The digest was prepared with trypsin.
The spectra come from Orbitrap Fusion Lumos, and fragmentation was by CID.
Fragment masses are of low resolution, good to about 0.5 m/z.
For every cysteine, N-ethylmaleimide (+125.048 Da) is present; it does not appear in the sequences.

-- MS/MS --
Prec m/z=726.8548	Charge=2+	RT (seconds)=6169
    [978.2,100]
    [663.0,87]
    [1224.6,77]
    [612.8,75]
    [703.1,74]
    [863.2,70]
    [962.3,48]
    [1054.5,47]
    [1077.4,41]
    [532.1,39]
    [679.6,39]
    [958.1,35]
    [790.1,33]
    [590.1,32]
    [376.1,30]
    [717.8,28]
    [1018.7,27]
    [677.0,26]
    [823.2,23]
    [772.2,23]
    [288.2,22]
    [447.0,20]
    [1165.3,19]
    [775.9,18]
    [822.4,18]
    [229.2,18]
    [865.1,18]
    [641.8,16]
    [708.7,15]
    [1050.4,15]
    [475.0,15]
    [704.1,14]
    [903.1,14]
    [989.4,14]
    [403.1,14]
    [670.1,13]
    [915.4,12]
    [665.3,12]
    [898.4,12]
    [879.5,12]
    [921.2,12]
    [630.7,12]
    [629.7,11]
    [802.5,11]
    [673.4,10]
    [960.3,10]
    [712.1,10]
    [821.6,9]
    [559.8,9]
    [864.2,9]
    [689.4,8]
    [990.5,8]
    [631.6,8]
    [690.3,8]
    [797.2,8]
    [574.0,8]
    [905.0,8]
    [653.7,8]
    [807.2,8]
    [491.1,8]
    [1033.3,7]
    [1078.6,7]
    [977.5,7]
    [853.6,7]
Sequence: VEFVDSIMEDIR (confidence 99%)
Molecular formula: C63H101N15O22S | Calculated mass: 1451.6966 Da | Precursor mass error: -1.1 ppm | Share of listed intensity explained: 56% | Cleavages seen: 9 of 11 | Order not fixed by the main ion series: V1-E2, I11-R12
Peaks accounted for: [(288.2, "y(2)"), (376.1, "b(3)"), (403.1, "y(3)"), (447.0, "a(4)"), (475.0, "b(4)"), (532.1, "y(4)"), (590.1, "b(5)"), (612.8, "y(10)²⁺"), (663.0, "y(5)"), (677.0, "b(6)"), (717.8, "precursor-H2O²⁺"), (772.2, "b(7)-H2O"), (790.1, "b(7)"), (863.2, "y(7)"), (864.2, "y(7)+i"), (903.1, "b(8)-H2O"), (921.2, "b(8)"), (960.3, "y(8)-H2O"), (978.2, "y(8)"), (1033.3, "b(9)-NH3"), (1050.4, "b(9)"), (1077.4, "y(9)"), (1078.6, "y(9)+i"), (1165.3, "b(10)"), (1224.6, "y(10)")]